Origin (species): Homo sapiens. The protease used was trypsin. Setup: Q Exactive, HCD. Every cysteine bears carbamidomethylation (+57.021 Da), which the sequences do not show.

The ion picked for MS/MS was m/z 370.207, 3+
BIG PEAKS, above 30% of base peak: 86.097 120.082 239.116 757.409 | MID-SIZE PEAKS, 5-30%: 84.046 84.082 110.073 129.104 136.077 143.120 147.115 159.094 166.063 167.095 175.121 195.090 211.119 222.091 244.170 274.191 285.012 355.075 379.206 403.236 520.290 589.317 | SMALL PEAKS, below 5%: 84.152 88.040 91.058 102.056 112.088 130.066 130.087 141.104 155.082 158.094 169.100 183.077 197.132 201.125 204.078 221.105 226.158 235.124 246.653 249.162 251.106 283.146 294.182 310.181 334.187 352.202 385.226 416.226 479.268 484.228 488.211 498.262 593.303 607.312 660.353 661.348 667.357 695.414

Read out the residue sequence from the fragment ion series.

The precursor's neutral mass is 1107.599 Da, given m/z 370.207 and charge 3+.

y series, read from the C-terminus, beginning at water plus a proton (19.018):
y1 175.121: +156.103 = R
y2 274.191: +99.070 = V
y3 403.236: +129.045 = E
y4 589.317: +186.081 = W
y5 660.353: +71.036 = A
y6 757.409: +97.056 = P
What is left from the last y ion to MH+: 351.20 = a gap of unknown composition

b series, read from the N-terminus, starting from a proton (1.007):
b? 352.202: +351.195 = a gap of unknown composition
b? 520.290: +168.088 = tentatively A + P, order unknown

Together the steps give {351.195}PAWEVR, with each open stretch written as its mass.

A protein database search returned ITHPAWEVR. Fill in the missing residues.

ITH weighs 351.191, for the gap of 351.195.
The peptide's calculated mass is 1107.583 Da.

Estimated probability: 0.99
Matched peaks:
m/z 84.05: E-H2O immonium
m/z 86.10: L/I immonium
m/z 102.06: E immonium
m/z 110.07: H immonium
m/z 112.09: R-NH3 immonium
m/z 141.10: PA-CO internal
m/z 158.09: y1-NH3
m/z 159.09: W immonium
m/z 169.10: PA internal
m/z 175.12: y1
m/z 197.13: b2-H2O
m/z 221.11: TH-H2O internal
m/z 235.12: HP internal
m/z 239.12: TH internal
m/z 274.19: y2
m/z 334.19: b3-H2O
m/z 352.20: b3
m/z 379.21: y6++
m/z 385.23: y3-H2O
m/z 403.24: y3
m/z 484.23: PAWE internal
m/z 498.26: y8++
m/z 520.29: b5
m/z 589.32: y4
m/z 660.35: y5
m/z 757.41: y6